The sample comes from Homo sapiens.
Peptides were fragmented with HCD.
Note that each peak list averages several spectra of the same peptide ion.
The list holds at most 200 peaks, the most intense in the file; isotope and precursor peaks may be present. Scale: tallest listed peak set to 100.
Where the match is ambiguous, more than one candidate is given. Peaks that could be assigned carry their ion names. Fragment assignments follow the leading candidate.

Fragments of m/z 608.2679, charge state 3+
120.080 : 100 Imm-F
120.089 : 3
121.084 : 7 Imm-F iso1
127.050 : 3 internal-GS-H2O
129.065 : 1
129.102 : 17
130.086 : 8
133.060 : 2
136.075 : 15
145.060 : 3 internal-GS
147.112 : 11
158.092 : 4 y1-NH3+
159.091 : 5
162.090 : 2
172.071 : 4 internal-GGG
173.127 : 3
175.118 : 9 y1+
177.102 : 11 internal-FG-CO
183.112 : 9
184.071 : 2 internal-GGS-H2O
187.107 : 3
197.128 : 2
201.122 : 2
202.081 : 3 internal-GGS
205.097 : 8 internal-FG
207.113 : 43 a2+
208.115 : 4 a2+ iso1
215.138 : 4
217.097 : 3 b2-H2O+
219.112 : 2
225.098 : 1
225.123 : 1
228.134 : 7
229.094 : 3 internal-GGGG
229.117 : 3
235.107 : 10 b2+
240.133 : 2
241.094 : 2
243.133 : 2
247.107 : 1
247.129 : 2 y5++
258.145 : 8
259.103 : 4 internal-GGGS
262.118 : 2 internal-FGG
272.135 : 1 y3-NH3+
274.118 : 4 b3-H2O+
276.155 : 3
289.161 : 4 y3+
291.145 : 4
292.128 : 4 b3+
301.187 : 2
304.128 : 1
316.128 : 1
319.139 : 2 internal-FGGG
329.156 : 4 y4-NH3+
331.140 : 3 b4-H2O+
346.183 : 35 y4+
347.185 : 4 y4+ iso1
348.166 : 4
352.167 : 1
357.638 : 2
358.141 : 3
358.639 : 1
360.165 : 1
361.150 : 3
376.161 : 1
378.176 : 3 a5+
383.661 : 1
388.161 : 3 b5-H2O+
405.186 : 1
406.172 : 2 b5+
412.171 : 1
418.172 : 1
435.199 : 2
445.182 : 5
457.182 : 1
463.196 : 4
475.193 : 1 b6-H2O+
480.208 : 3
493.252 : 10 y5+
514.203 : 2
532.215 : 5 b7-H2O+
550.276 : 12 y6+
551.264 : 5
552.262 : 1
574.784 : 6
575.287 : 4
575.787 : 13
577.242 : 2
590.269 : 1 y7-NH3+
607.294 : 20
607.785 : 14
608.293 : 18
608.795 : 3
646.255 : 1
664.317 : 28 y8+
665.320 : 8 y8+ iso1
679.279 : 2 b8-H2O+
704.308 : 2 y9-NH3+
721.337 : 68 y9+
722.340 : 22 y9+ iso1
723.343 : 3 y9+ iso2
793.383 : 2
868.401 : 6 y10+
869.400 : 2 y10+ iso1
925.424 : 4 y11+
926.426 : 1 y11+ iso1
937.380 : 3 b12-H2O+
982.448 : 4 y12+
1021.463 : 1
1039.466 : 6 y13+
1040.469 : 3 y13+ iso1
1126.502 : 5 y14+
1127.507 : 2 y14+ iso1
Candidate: SFGGGSGFSGGGFGGGGFGGGR [near certain]
Modified residues: none | Molecular formula: C79H107N25O26 | Calculated mass: 1821.7819 Da | Bond coverage: 15 of 21 | Source protein: Keratin, type II cytoskeletal 2 epidermal (KRT2, P35908) | Residues: 101-122 | Order taken from the database: S1-F2, S6-F8